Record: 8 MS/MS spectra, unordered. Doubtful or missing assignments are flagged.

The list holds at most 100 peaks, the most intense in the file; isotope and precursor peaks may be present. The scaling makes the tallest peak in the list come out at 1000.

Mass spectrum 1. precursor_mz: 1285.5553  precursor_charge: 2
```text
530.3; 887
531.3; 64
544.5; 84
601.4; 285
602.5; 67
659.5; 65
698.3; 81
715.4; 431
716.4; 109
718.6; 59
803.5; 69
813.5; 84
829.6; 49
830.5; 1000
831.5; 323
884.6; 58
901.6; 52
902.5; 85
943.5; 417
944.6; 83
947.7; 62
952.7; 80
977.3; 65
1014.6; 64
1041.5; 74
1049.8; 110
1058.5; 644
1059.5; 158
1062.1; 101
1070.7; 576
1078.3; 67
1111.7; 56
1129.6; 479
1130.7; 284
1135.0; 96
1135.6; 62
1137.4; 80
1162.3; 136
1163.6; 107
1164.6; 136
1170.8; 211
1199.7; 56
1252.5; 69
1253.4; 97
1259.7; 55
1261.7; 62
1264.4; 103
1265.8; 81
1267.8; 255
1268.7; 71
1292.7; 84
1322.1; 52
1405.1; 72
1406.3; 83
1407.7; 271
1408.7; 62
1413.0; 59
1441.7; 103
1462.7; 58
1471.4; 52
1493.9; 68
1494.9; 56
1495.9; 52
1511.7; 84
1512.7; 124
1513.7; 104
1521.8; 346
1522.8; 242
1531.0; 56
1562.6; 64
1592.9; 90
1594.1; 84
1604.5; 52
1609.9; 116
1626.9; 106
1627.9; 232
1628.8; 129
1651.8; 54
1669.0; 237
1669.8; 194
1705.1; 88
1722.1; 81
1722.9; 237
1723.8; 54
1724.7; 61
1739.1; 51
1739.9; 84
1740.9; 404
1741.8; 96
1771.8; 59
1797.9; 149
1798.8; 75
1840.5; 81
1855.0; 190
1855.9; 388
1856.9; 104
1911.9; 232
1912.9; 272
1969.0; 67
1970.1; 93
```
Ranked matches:
1. VMAEIN[Deamidated]GGEFNDYADIDNAPEER [good]
Elemental formula: C108H160N28O43S
Order taken from the database: V1-M2, A3-E4, P20-R23
Identified fragments:
830.5: y7
530.3: y4
1058.5: y9
1070.7: y19++
1129.6: y10
715.4: y6
943.5: y8
1740.9: b16
1855.9: b17
1521.8: y13
831.5: y7 M+1
601.4: y5
1130.7: y10 M+1
1912.9: y17 M+1
1407.7: y12
1522.8: y13 M+1
1669.0: y14
1722.9: b16-H2O
1627.9: b15
1911.9: y17
1170.8: y21++
1855.0: y16
1059.5: y9 M+1
1797.9: y15
1628.8: b15 M+1
1512.7: b14
1609.9: b15-H2O
1049.8: b10
1163.6: b11
1513.7: b14 M+1
1856.9: b17 M+1
1441.7: b13
1741.8: b16 M+1
1970.1: b18
902.5: b9
544.5: b5
813.5: y7-NH3
1292.7: y11
944.6: y8 M+1
698.3: b7-H2O or y6-NH3
1798.8: y15 M+1
1041.5: y9-NH3
602.5: y5 M+1
659.5: b6
531.3: y4 M+1
1261.7: b12-NH3
1408.7: y12 M+1
884.6: b9-H2O
1111.7: y10-H2O
1651.8: y14-NH3

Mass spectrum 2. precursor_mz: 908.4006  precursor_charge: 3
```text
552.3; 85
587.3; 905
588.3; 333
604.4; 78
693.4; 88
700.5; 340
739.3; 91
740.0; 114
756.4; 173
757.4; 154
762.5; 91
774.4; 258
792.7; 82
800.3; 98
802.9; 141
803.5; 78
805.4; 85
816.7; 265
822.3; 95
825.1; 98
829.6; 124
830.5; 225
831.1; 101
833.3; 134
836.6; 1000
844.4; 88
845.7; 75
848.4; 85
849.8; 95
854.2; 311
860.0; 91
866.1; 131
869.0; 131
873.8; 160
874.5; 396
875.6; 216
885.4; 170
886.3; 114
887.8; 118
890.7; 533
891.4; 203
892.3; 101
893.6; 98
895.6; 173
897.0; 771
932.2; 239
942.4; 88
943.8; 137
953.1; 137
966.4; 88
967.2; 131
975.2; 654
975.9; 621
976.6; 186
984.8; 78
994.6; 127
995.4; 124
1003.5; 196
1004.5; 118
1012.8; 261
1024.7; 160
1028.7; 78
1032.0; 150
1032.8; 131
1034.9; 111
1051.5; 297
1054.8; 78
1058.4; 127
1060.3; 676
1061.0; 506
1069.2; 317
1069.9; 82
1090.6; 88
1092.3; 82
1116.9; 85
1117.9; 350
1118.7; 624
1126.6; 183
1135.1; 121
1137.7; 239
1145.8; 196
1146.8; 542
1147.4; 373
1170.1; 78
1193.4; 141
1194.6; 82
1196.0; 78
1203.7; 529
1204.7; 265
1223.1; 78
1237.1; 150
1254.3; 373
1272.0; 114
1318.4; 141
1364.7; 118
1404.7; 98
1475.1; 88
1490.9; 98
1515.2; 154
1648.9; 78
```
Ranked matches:
1. TDTNGN[Deamidated]GISDSKESGNSDNELPAGTNK [good]
2. TDTN[Deamidated]GNGISDSKESGNSDNELPAGTNK [speculative]
Elemental formula: C106H171N33O51
Order taken from the database: T1-D2, G5-N6, K12-N16, P22-K27
Identified fragments, assuming the first:
836.6: y25+++
587.3: y6
1060.3: b21-H2O++ or y21++
975.2: y19++
1146.8: y23++
890.7: b18++
1203.7: y24++
874.5: y17++
1254.3: y25++
1117.9: b22++ or y22++
700.5: y7
588.3: y6 M+1
1069.2: b21++
1012.8: b20++
774.4: b8
932.2: y18++
1145.8: y11
976.6: b10
756.4: b8-H2O
1032.0: y20++
833.3: b17++ or a9
1058.4: y10
829.6: y8
831.1: y16++
844.4: b9-NH3
604.4: b6
1223.1: b25-H2O++

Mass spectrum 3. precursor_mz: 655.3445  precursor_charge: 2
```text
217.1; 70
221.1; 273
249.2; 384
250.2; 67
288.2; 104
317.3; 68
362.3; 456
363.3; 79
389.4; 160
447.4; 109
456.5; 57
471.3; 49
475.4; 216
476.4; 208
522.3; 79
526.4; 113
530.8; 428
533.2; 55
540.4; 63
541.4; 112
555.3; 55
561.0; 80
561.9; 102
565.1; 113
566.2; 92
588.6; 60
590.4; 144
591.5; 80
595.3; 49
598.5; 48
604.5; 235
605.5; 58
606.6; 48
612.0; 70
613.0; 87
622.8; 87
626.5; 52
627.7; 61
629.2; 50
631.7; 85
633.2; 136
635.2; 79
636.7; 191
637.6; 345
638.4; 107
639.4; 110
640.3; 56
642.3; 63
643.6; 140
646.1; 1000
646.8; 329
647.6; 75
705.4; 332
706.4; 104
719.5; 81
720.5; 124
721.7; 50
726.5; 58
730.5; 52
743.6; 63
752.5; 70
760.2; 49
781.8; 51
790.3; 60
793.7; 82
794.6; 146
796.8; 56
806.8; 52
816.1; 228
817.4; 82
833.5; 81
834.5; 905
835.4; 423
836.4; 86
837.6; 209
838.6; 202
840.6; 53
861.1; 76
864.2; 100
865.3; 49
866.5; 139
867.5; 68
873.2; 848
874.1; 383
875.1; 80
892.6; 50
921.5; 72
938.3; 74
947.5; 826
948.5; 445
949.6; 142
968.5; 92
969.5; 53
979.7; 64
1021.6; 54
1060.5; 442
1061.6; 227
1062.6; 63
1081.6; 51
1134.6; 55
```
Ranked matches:
1. TFIIEDNSTLR selected as M+1 [firm]
Elemental formula: C57H93N15O20
Order taken from the database: T1-F2
Identified fragments:
646.1: parent-H2O++
834.5: y7
947.5: y8
362.3: b3
948.5: y8 M+1
1060.5: y9
530.8: y9++
835.4: y7 M+1
249.2: b2
705.4: y6
221.1: a2
604.5: b5 or y10++
1061.6: y9 M+1
475.4: b4
476.4: y4
389.4: y3
590.4: y5
447.4: a4
288.2: y2
706.4: y6 M+1
833.5: b7
719.5: b6
363.3: b3 M+1
1134.6: b10
1021.6: b9

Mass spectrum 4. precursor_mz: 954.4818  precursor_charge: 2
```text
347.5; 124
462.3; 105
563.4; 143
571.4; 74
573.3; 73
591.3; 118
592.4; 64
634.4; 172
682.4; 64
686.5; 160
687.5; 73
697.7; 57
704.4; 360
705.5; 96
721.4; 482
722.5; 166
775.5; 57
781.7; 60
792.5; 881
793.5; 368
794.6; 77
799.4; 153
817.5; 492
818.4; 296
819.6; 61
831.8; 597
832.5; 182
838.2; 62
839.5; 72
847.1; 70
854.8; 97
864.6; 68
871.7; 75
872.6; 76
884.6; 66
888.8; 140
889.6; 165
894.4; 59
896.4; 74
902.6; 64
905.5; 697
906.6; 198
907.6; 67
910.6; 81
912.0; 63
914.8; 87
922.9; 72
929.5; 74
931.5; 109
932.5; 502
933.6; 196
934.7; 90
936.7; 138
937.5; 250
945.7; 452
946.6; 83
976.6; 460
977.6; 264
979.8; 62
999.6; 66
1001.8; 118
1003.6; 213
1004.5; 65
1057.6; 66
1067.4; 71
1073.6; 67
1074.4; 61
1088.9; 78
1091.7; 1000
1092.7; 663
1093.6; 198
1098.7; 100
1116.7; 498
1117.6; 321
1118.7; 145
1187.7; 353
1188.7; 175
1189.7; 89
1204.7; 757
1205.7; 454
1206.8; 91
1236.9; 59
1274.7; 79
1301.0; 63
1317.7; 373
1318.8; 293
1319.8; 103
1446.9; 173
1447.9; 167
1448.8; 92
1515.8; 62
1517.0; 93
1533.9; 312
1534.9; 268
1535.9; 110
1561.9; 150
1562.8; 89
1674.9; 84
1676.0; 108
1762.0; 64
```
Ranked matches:
1. MN[Deamidated]KSELIDAIASATDLSK [good]
Elemental formula: C80H138N20O31S
Order taken from the database: M1-N2, T14-D15
Identified fragments:
1091.7: y11
792.5: y8
1204.7: y12
905.5: y9
1092.7: y11 M+1
831.8: y16++
932.5: b8
1116.7: b10
817.5: b7
721.4: y7
976.6: y10
1205.7: y12 M+1
945.7: parent-H2O++
1317.7: y13
793.5: y8 M+1
704.4: b6
1187.7: b11
1117.6: b10 M+1
1533.9: y15
818.4: b7 M+1
1318.8: y13 M+1
1534.9: y15 M+1
977.6: y10 M+1
1003.6: b9
906.6: y9 M+1
933.6: b8 M+1
1188.7: b11 M+1
1446.9: y14
634.4: y6
1447.9: y14 M+1
722.5: y7 M+1
686.5: b6-H2O
799.4: b7-H2O
1561.9: b15
563.4: y5
591.3: b5
1676.0: b16 M+1
462.3: b4 or y4
1098.7: b10-H2O
705.5: b6 M+1
1562.8: b15 M+1
1674.9: b16
1274.7: b12
573.3: b5-H2O
1073.6: y11-H2O
1004.5: b9 M+1
1762.0: b17
1515.8: y15-H2O
775.5: y8-NH3

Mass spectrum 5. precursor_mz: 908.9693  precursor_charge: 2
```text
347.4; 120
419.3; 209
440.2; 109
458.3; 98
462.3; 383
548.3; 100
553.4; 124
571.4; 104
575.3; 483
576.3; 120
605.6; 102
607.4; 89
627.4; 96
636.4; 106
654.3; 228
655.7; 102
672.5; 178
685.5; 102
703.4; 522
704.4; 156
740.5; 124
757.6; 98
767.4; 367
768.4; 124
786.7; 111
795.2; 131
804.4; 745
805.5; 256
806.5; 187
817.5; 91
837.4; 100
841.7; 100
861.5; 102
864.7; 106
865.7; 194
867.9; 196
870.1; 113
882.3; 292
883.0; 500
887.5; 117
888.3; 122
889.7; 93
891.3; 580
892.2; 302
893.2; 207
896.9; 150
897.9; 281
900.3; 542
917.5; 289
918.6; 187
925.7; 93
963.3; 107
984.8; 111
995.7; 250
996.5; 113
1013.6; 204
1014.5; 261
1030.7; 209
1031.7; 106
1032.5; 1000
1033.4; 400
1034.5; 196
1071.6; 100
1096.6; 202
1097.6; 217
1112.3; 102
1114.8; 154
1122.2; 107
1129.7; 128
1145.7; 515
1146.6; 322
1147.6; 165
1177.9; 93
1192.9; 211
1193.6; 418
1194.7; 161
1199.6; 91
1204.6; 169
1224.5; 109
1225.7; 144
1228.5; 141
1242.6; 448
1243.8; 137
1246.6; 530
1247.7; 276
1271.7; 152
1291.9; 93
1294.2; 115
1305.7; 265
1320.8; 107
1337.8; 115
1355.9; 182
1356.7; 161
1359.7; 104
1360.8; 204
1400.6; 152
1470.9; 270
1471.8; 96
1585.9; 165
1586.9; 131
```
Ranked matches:
1. LAGTDLTLDLTQIDN[Deamidated]GR [good]
Elemental formula: C76H129N21O30
Order taken from the database: L1-D5, G16-R17
Identified fragments:
1032.5: y9
804.4: y7
900.3: parent-H2O++
1246.6: y11
703.4: y6
1145.7: y10
575.3: y5
1242.6: b12
1033.4: y9 M+1
462.3: y4
767.4: b8-H2O
1146.6: y10 M+1
917.5: y8
1247.7: y11 M+1
1470.9: b14
805.5: y7 M+1
654.3: b7-H2O
1013.6: b10
1096.6: b11-H2O
918.6: y8 M+1
1355.9: b13
672.5: b7
1585.9: b15
1356.7: b13 M+1
704.4: y6 M+1
1225.7: b12-NH3
1243.8: b12 M+1
1586.9: b15 M+1
553.4: b6-H2O
768.4: b8-H2O M+1
347.4: y3
576.3: y5 M+1
1337.8: b13-H2O
440.2: b5-H2O
571.4: b6
1359.7: y12
458.3: b5
1471.8: b14 M+1

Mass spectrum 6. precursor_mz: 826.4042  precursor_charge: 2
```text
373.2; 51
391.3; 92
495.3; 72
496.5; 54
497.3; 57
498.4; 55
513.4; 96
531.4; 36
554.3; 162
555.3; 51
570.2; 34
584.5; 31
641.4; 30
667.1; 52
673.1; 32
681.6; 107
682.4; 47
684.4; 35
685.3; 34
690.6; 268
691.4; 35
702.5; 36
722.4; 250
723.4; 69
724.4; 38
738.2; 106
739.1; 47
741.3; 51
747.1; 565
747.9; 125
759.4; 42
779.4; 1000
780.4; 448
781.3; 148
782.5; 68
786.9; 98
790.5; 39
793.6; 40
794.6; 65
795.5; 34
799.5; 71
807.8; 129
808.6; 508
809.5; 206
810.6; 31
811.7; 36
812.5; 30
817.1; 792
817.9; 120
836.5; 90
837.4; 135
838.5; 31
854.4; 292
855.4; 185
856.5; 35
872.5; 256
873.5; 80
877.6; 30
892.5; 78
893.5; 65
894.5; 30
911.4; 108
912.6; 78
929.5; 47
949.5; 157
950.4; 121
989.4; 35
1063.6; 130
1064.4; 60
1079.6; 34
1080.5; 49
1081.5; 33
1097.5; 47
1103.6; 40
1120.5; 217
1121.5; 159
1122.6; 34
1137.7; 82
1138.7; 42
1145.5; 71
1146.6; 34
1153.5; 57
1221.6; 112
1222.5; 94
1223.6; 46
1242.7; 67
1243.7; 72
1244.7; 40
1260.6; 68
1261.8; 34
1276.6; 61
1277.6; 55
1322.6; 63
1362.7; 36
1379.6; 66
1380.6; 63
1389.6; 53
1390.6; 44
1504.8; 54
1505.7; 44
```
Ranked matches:
1. SAIGTTGNGIGPAYEDK selected as M+1 [firm]
Elemental formula: C70H111N19O27
Order taken from the database: S1-A2, P12-A13
Identified fragments:
779.4: y7
817.1: parent-H2O++
747.1: y15++
780.4: y7 M+1
854.4: b10-H2O
690.6: y14++
872.5: b10
722.4: y6
1120.5: y11
554.3: y4
1121.5: y11 M+1
949.5: y9
1063.6: y10
950.4: y9 M+1
1221.6: y12
911.4: b11-H2O
513.4: b6-H2O
1222.5: y12 M+1
391.3: y3
873.5: b10 M+1
892.5: y8
723.4: y6 M+1
1260.6: b14
1379.6: y14
1322.6: y13
1380.6: y14 M+1
1064.4: y10 M+1
1504.8: b16
1389.6: b15
373.2: y3-H2O
741.3: b9-H2O
555.3: y4 M+1
1080.5: b13-NH3
929.5: b11
1097.5: b13
1390.6: b15 M+1
1505.7: b16 M+1
759.4: b9
1103.6: y11-NH3
531.4: b6
702.5: b8
1362.7: y14-NH3
684.4: b8-H2O
1079.6: b13-H2O
570.2: b7-H2O
1261.8: b14 M+1
1081.5: b13-NH3 M+1

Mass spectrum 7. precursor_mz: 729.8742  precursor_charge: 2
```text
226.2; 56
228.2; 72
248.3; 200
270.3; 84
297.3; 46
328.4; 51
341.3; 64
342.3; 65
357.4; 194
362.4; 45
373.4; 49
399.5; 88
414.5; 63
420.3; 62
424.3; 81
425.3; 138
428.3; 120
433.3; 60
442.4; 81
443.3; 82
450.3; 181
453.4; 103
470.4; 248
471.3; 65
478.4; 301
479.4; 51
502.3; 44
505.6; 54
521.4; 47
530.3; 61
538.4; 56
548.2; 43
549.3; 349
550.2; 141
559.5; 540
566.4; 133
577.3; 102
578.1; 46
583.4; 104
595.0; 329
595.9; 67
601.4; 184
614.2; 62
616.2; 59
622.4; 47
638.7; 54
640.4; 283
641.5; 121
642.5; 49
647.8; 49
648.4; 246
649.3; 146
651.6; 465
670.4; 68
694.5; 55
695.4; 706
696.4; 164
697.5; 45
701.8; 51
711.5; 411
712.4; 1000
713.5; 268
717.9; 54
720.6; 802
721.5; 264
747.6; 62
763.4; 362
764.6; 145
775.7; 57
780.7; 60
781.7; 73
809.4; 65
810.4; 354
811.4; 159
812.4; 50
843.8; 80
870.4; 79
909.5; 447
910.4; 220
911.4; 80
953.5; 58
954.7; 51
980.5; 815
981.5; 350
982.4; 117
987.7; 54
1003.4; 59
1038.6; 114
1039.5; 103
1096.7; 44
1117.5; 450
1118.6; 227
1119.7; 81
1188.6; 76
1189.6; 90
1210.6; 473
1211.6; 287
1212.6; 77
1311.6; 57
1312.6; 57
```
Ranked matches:
1. GVIAHAVDFQGDTK selected as M+1 [firm]
Elemental formula: C64H100N18O21
Order taken from the database: G1-V2, G11-D12
Identified fragments:
980.5: y9
720.6: parent-H2O++
695.4: y6
559.5: y10++
1210.6: b12
651.6: y12++
1117.5: y10
909.5: y8
763.4: b8
810.4: y7
981.5: y9 M+1
549.3: b6
595.0: y11++
478.4: b5
1211.6: b12 M+1
648.4: b7
1118.6: y10 M+1
248.3: y2
450.3: a5
696.4: y6 M+1
811.4: y7 M+1
764.6: b8 M+1
550.2: b6 M+1
1038.6: b10
270.3: b3
1188.6: y11
341.3: b4
420.3: y4
530.3: y5-H2O
1311.6: b13
1312.6: b13 M+1
479.4: b5 M+1
521.4: a6
548.2: y5

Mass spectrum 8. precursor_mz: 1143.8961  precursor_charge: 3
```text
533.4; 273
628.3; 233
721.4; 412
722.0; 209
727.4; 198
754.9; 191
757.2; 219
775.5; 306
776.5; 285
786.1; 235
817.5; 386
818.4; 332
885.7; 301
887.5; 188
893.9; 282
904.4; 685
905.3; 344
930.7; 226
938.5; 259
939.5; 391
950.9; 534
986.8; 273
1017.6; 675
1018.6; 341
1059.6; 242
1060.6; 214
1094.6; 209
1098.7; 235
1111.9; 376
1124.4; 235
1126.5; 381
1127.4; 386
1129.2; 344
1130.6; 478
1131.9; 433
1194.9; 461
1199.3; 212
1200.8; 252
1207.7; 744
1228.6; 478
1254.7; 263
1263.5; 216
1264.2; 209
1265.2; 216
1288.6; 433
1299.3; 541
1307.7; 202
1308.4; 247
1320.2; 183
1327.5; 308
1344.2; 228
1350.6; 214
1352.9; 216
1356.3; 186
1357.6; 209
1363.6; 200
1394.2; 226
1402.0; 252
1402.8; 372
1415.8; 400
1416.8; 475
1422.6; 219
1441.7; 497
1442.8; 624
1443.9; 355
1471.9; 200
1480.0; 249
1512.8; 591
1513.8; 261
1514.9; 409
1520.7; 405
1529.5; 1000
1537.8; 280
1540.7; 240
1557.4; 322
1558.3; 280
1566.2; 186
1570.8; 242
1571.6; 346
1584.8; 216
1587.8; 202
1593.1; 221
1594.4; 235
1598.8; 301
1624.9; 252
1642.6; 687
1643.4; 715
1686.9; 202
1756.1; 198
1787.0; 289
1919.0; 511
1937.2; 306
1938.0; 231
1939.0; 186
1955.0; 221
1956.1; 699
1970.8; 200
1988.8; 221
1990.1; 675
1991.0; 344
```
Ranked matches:
1. DLAGN[Deamidated]GVVESSNNQAIDTMAPTLIISDDNVGAVK [fair]
Identified fragments:
1642.6: b33++
904.4: y9
1017.6: y10
1512.8: y15
1441.7: y14
1130.6: y11
721.4: y14++
817.5: y8
905.3: y9 M+1
1018.6: y10 M+1
1557.4: b31++
893.9: b18++
1537.8: y30++
1254.7: b25-H2O++
1513.8: y15 M+1
1200.8: y23++
1402.0: y27++
1480.0: y29++
1570.8: b16
628.3: b7
930.7: y18++
1955.0: y19-H2O
1988.8: b20
1422.6: b28++
1263.5: b25++
1970.8: b20-H2O
727.4: b8
1566.2: y31++

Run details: The study's record names Bathymodiolus thermophilus and Bathymodiolus azoricus. The sample: material: gill tissue. Proteolytic enzyme: trypsin. Fragments were measured at unit resolution, so match them within 0.5 m/z.